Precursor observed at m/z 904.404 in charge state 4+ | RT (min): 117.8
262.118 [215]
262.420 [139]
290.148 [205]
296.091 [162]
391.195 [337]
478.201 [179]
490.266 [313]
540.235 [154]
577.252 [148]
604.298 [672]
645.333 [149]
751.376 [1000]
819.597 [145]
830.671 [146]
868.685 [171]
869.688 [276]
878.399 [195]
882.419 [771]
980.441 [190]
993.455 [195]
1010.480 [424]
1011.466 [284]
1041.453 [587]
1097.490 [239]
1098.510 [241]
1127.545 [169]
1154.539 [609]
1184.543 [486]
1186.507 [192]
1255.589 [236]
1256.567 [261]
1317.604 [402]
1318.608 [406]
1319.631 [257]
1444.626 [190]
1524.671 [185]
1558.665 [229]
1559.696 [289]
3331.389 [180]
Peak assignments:
- 262.12: int NF
- 290.15: y2
- 391.20: y3
- 490.27: y4
- 604.30: y5
- 751.38: y6
- 878.40: b7
- 882.42: y7
- 993.46: y8-NH3
- 1010.48: y8
- 1041.45: b8
- 1097.49: y9
- 1154.54: b9
- 1184.54: y10
- 1255.59: y11
- 1317.60: b10
- 1318.61: b10 isotope
- 1558.67: y14
Candidate peptides:
1. FTQEKDEYLYYSENFVDTSASSQMFNVTDR	secure, 99%
Modifications: none; Molecular formula: C159H228N38O57S; Cleavages seen: 15 of 29; Observed mass: 3613.587 Da; Stretches of unproven order: F1-E7, Y11-V16, D17-S19, D29-R30

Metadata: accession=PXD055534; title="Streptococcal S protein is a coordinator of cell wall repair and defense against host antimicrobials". The sample originates from Streptococcus pneumoniae D39. Conditions of this sample: strain: D39; material: cell lysate; medium: C+Y medium; time: exponential phase (OD600 0.2); extract: GFP-Trap pull-down. Digestion protease: trypsin. Spectra from Orbitrap Exploris 480.